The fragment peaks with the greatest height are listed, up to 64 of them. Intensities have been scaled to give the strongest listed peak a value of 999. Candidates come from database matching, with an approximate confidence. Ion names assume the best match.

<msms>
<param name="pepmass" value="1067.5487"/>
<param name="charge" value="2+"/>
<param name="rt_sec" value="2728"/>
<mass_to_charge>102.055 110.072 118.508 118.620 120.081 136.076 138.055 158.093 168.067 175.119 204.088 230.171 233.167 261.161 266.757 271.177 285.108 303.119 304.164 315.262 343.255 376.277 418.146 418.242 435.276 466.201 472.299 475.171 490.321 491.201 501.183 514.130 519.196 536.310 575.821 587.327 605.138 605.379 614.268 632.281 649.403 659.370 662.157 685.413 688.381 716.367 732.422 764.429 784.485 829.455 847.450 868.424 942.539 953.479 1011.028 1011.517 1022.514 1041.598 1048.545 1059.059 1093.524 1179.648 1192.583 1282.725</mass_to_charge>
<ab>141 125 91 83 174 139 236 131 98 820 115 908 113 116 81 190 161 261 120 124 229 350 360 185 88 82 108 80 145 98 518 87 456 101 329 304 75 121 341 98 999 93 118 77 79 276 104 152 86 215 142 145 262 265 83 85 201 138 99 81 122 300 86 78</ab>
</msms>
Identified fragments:
376.28: y1 +K[TMT6plex]
490.32: y2 +N
732.42: y4 +QN
847.45: y5 +D
1093.52: y7 +MD
1192.58: y8 +V
343.26: b1 +[TMT6plex]-L
472.30: b2 +E
587.33: b3 +D
716.37: b4 +E
829.46: b5 +I
942.54: b6 +L
1041.60: b7 +V
315.26: a1
1059.06: precursor-NH3 2+
102.06: immonium E
230.17: tag ion
ID: [TMT6plex]-LEDEILVMDDQNNK[TMT6plex] (confidence 90%)
Chemical formula: C85[13C]8H154N20[15N]2O32S
Precursor mass error: -9.4 ppm
Intensity explained: 29%
Bond coverage: 11 of 13
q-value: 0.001
Species: Homo sapiens
Measured neutral mass: 2133.083 Da
Residues the ladder does not order: M8-D9, Q11-N12

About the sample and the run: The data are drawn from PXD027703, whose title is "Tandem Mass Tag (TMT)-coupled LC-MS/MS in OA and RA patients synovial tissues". Species: Homo sapiens. Proteins were digested with trypsin. Fragmentation was carried out by HCD, with Q Exactive as the instrument.